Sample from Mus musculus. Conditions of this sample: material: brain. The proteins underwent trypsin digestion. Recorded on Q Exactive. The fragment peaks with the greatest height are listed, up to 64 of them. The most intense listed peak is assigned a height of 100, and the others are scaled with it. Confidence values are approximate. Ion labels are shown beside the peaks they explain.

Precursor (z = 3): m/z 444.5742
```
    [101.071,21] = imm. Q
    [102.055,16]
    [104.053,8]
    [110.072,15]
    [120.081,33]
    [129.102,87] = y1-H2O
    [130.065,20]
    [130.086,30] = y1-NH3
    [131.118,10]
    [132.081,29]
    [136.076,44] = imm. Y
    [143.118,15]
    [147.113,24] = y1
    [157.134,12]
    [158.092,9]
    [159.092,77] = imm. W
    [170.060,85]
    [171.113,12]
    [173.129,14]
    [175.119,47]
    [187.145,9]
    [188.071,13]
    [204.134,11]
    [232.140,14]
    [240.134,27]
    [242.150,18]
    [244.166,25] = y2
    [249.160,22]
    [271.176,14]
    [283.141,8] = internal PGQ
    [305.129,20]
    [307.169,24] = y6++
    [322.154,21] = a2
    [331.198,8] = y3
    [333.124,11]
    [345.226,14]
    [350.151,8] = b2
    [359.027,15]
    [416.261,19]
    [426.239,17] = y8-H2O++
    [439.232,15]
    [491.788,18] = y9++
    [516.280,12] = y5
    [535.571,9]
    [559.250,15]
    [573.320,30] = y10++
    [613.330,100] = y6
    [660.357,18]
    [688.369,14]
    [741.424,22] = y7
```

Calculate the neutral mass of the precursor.
1330.701 Da, where the mass equals 3 times (m/z − 1.00728).

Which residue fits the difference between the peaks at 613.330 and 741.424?
The interval measures 128.094 and matches lysine (K), residue mass 128.095.

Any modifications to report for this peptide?
The answer is no.

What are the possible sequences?
#1 WYLQKPGQSPK	99%

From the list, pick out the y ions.
y1, y2, y3, y5, y6, y7, y9 and y10.